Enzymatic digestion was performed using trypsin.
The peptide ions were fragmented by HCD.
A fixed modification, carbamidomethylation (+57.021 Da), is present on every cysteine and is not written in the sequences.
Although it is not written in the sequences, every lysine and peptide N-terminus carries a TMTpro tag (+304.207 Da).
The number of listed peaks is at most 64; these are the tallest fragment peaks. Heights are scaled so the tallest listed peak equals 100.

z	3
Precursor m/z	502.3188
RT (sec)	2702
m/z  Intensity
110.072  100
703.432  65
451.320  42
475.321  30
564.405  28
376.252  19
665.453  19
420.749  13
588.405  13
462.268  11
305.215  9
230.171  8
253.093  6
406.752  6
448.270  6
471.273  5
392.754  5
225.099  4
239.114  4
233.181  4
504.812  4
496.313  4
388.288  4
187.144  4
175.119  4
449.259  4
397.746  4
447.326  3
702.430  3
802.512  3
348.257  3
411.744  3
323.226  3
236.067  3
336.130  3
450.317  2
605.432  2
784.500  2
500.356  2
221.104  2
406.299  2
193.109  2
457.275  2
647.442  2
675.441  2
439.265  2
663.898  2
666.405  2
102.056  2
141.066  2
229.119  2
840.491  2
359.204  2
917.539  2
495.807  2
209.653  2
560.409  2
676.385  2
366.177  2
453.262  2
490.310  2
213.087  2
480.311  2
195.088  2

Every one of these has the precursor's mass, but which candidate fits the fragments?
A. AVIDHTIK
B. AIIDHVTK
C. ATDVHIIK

Selected: A, AVIDHTIK.

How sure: confident, 99%
Labelled peaks: 110.072 is immonium H | 703.432 is b4 | 451.320 is y1 | 475.321 is b2 | 564.405 is y2 | 376.252 is b1 | 665.453 is y3 | 420.749 is b5 2+ | 588.405 is b3 | 462.268 is b6-H2O 2+ | 305.215 is tag ion | 253.093 is internal DH | 471.273 is b6 2+ | 392.754 is y4-H2O 2+ | 225.099 is internal DH-CO | 239.114 is internal HT | 496.313 is prec-H2O 3+ | 447.326 is a2 | 802.512 is y4 | 348.257 is a1 | 411.744 is b5-H2O 2+ | 784.500 is y4-H2O | 221.104 is internal HT-H2O | 647.442 is y3-H2O | 675.441 is a4 | 229.119 is internal ID | 840.491 is b5 | 917.539 is y5 | 560.409 is a3 | 366.177 is internal IDH